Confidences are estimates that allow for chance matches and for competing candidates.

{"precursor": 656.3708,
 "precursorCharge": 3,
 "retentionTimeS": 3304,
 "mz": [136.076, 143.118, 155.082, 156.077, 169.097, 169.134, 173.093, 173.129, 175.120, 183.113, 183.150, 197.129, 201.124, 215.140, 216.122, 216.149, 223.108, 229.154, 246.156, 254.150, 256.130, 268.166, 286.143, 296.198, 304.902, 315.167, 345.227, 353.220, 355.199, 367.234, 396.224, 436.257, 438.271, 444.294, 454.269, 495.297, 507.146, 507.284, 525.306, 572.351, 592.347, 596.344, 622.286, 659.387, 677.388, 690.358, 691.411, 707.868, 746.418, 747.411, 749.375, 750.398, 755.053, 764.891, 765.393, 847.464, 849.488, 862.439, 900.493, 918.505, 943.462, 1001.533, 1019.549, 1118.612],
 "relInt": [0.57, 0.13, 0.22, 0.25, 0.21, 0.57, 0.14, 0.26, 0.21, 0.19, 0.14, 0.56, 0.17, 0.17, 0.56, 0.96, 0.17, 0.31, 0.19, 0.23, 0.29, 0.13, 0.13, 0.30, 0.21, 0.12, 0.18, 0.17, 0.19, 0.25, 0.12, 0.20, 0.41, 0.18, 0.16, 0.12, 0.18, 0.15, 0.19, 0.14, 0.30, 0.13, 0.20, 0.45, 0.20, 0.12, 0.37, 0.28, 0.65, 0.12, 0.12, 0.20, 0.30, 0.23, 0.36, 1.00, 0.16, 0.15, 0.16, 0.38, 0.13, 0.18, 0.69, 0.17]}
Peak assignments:
  175.120 y1
  246.156 y2
  345.227 y3
  444.294 y4
  572.351 y5
  659.387 y6
  746.418 y7
  847.464 y8
  918.505 y9
  1019.549 y10
  1118.612 y11
  256.130 b3
  355.199 b4
  454.269 b5
  525.306 b6
  596.344 b7
  849.488 b10
  900.493 y9-H2O
  1001.533 y10-H2O
  677.388 y14-H2O^2+
  436.257 b5-H2O
  254.150 int PGV
  268.166 int APV
  296.198 int PVV
  315.167 int SQV
  353.220 int PGVV
  367.234 int APVV
  438.271 int PVVAA
Match: SAPVVAAPGVVTATSSQVVAR [99%]
PTMs: none; Elemental formula: C85H147N25O28; Calculated monoisotopic mass: 1966.0847 Da; Precursor mass error: +3.0 ppm; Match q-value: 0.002

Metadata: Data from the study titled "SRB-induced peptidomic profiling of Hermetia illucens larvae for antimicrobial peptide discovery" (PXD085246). Sample: Hermetia illucens. The study looks for antimicrobial peptides that black soldier fly larvae make when challenged with the sulfate-reducing bacterium Desulfovibrio vulgaris. Fifth-instar larvae injected with D. vulgaris were compared with untreated control larvae by peptidomics, and upregulated peptides were screened as antimicrobial candidates. Sample conditions: material: whole larvae; time: fifth-instar larvae, 24 h after challenge; treatment: untreated control; extract: 8 M urea lysate, ultrafiltration filtrate (peptides). Digestion: none; peptides measured without protease treatment. Which instrument and fragmentation? Q Exactive HF-X and HCD.